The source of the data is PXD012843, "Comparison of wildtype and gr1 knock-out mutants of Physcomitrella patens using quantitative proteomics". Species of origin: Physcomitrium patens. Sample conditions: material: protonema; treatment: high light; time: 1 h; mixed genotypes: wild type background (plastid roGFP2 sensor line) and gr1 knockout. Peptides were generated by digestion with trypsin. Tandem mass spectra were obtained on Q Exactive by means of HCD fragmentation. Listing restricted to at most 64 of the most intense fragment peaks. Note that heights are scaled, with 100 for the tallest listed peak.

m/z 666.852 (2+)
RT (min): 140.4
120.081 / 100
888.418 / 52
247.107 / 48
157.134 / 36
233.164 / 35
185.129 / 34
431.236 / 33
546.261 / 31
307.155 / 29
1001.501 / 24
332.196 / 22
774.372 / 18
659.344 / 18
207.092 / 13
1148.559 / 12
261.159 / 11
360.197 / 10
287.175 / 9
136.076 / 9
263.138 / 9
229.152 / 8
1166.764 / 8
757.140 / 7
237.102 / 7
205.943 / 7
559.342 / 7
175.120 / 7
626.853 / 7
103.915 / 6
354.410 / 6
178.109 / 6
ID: ALFINDLDAGAGR
Conf.: 99%
Not ruled out: n/a
Mods: none
Elemental formula: C58H93N17O19
Monoisotopic mass: 1331.6834 Da
Cleavages seen: 9 of 12
Fragment assignments: 175.120 y(1), 360.197 y(4), 431.236 y(5), 546.261 y(6), 659.344 y(7), 774.372 y(8), 888.418 y(9), 1001.501 y(10), 1148.559 y(11), 185.129 b(2), 332.196 b(3), 157.134 a(2), 233.164 LF-CO internal, 261.159 LF internal, 120.081 imm F